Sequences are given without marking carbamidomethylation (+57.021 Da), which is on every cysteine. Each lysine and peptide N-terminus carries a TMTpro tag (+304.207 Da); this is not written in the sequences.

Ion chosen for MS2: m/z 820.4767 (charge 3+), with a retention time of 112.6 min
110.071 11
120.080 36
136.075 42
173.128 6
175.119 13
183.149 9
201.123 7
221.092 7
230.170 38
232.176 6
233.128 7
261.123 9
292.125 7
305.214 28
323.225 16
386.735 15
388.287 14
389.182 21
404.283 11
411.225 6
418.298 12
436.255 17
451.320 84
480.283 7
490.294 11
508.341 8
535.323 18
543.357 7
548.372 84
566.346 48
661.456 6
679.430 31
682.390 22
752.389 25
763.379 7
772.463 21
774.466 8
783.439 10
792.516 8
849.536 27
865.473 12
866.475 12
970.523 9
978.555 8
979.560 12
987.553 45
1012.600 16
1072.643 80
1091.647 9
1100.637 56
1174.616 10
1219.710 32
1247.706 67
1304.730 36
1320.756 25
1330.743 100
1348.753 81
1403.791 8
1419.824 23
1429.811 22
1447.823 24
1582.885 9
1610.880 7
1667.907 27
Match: VRPDTNIFTVYGLLDK, probability 99%
Theoretical neutral mass: 2458.4081 Da; Mass error: +0.1 ppm; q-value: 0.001; Protein's organism: Mus musculus; Observed mass: 2458.408 Da; Specificity: one end was not made by the enzyme; Order not shown by the fragments: R2-D4, T5-N6
Annotated peaks:
- 451.32: y1
- 566.35: y2
- 679.43: y3
- 792.52: y4
- 849.54: y5
- 1012.60: y6
- 404.28: b1
- 772.46: b4
- 386.74: b4(2+)
- 987.55: b6
- 1100.64: b7
- 1247.71: b8
- 1348.75: b9
- 1447.82: b10
- 1610.88: b11
- 1667.91: b12
- 543.36: b2-17
- 970.52: b6-17
- 1330.74: b9-18
- 1429.81: b10-18
- 1072.64: a7
- 1219.71: a8
- 1320.76: a9
- 1419.82: a10
- 1582.89: a11
- 173.13: int. TV-28
- 201.12: int. TV
- 221.09: int. YG
- 120.08: immonium F
- 136.08: immonium Y
- 305.21: cleaved tag

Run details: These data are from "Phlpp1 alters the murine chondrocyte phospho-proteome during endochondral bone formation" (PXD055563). The sample was prepared from Mus musculus. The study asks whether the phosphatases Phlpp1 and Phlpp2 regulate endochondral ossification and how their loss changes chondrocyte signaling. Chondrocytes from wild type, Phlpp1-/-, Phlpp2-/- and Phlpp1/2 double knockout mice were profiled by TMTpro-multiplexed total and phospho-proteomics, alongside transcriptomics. The sample: material: chondrocytes; extract: total protein (unenriched); fraction: 07. enzyme=trypsin. MS instrument: Orbitrap Fusion Lumos.